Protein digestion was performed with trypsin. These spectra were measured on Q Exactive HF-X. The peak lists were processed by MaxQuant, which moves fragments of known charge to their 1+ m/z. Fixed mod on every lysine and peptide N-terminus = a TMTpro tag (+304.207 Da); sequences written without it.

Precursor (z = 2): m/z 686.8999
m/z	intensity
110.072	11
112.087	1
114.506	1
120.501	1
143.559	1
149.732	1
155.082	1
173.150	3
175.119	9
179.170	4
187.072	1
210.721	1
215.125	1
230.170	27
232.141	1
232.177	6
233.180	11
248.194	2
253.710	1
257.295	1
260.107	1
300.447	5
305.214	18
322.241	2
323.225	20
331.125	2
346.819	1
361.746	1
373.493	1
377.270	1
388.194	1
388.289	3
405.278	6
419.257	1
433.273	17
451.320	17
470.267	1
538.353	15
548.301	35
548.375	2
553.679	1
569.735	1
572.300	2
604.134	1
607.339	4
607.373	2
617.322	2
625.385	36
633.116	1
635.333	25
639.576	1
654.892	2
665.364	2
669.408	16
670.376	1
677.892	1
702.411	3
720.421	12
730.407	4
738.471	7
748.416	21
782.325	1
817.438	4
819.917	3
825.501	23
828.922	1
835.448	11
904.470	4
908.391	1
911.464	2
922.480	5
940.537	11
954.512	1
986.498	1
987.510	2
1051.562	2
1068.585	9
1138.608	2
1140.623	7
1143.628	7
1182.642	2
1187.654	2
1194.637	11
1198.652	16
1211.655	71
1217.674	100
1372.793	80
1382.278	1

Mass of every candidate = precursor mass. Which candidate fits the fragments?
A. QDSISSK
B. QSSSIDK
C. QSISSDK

Candidate A. The matched b and y ions number 12 for A, 5 for B and 5 for C.

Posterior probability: 0.99
Interpreted peaks: prec (1372.793), y3 (625.385), b2 (548.301), b3 (635.333), y5 (825.501), b4 (748.416), cleaved tag (305.214), y1 (451.320), b1 (433.273), y2 (538.353), a4 (720.421), b5 (835.448), y6 (940.537), y4 (738.471), a1 (405.278), b6 (922.480), b5-H2O (817.438), b4-H2O (730.407), a3 (607.339), b6-H2O (904.470), b3-H2O (617.322), y3-H2O (607.373), prec-H2O^2 (677.892)